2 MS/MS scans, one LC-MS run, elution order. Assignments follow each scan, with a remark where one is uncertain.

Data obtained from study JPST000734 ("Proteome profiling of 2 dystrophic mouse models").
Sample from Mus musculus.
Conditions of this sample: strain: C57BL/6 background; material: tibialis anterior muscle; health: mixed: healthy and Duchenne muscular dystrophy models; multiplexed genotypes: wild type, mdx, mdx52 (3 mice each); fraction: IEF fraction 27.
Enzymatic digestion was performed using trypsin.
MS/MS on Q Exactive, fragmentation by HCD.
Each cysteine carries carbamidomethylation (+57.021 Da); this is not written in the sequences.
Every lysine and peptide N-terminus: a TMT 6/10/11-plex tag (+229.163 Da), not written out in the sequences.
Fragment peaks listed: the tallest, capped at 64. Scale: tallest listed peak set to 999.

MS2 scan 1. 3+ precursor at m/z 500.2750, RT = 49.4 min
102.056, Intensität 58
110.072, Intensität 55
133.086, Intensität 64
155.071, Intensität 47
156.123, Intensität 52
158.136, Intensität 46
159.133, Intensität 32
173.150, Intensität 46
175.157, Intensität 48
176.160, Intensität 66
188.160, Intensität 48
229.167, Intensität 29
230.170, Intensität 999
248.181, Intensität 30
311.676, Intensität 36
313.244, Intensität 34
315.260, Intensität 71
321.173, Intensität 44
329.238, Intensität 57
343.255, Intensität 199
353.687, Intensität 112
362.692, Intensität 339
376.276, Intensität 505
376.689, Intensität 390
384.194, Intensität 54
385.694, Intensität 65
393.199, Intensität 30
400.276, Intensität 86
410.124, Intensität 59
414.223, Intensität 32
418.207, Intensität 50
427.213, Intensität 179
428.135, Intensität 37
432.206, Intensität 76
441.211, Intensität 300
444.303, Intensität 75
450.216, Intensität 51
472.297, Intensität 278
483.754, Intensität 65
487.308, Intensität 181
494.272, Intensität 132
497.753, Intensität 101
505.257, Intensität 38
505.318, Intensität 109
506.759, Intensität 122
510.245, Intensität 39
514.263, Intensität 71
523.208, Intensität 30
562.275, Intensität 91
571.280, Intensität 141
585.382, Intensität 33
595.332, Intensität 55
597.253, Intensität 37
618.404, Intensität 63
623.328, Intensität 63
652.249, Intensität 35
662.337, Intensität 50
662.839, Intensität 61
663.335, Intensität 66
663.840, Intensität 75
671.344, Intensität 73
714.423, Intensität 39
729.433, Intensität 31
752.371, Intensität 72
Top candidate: no peptide assigned

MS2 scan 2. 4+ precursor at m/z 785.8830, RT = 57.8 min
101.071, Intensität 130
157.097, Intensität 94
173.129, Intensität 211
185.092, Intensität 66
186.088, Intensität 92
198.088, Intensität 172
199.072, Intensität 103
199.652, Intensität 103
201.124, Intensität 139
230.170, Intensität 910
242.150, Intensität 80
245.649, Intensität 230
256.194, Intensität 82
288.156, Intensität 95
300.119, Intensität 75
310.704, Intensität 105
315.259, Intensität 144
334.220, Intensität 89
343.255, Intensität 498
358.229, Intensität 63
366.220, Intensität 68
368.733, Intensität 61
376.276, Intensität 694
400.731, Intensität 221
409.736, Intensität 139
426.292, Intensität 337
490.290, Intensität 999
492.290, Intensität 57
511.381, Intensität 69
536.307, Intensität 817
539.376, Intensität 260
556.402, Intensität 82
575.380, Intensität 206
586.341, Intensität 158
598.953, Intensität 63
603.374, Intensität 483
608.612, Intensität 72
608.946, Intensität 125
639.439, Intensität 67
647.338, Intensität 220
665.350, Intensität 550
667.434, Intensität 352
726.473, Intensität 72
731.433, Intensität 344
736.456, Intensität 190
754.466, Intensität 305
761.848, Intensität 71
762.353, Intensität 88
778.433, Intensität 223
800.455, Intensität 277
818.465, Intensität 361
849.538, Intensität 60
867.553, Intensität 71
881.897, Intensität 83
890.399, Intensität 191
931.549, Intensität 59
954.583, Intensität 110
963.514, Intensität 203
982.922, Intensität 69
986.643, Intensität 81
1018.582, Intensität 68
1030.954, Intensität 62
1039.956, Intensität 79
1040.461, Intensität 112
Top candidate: LM(+15.99)LQSISPSDAGEYTAMVGQLECK + a calcium ion in place of two protons (+37.947 Da) (site open)
Posterior probability: 0.90
Explained peaks:
101.071, Intensität 130 "immonium Q"
157.097, Intensität 94 "int VG"
173.129, Intensität 211 "int SI-CO"
185.092, Intensität 66 "int SP"
186.088, Intensität 92 "int GQ"
198.088, Intensität 172 "none"
199.072, Intensität 103 "none"
199.652, Intensität 103 "none"
201.124, Intensität 139 "int SI"
230.170, Intensität 910 "cleaved tag"
242.150, Intensität 80 "int LQ"
245.649, Intensität 230 "none"
256.194, Intensität 82 "none"
288.156, Intensität 95 "int SIS"
300.119, Intensität 75 "int PSD"
310.704, Intensität 105 "none"
315.259, Intensität 144 "a1"
334.220, Intensität 89 "none"
343.255, Intensität 498 "b1"
358.229, Intensität 63 "none"
366.220, Intensität 68 "none"
368.733, Intensität 61 "none"
376.276, Intensität 694 "y1"
400.731, Intensität 221 "none"
409.736, Intensität 139 "none"
426.292, Intensität 337 "b2-CH4SO"
490.290, Intensität 999 "b2"
492.290, Intensität 57 "none"
511.381, Intensität 69 "none"
536.307, Intensität 817 "y2"
539.376, Intensität 260 "b3-CH4SO"
556.402, Intensität 82 "none"
575.380, Intensität 206 "a3"
586.341, Intensität 158 "none"
598.953, Intensität 63 "none"
603.374, Intensität 483 "b3"
608.612, Intensität 72 "none"
608.946, Intensität 125 "none"
639.439, Intensität 67 "none"
647.338, Intensität 220 "y3-H2O"
665.350, Intensität 550 "y3"
667.434, Intensität 352 "b4-CH4SO"
726.473, Intensität 72 "none"
731.433, Intensität 344 "b4"
736.456, Intensität 190 "none"
754.466, Intensität 305 "b5-CH4SO"
761.848, Intensität 71 "none"
762.353, Intensität 88 "none"
778.433, Intensität 223 "y4"
800.455, Intensität 277 "b5-H2O"
818.465, Intensität 361 "b5"
849.538, Intensität 60 "none"
867.553, Intensität 71 "b6-CH4SO"
881.897, Intensität 83 "none"
890.399, Intensität 191 "none"
931.549, Intensität 59 "b6"
954.583, Intensität 110 "b7-CH4SO"
963.514, Intensität 203 "y6"
982.922, Intensität 69 "none"
986.643, Intensität 81 "none"
1018.582, Intensität 68 "b7"
1030.954, Intensität 62 "none"
1039.956, Intensität 79 "none"
1040.461, Intensität 112 "none"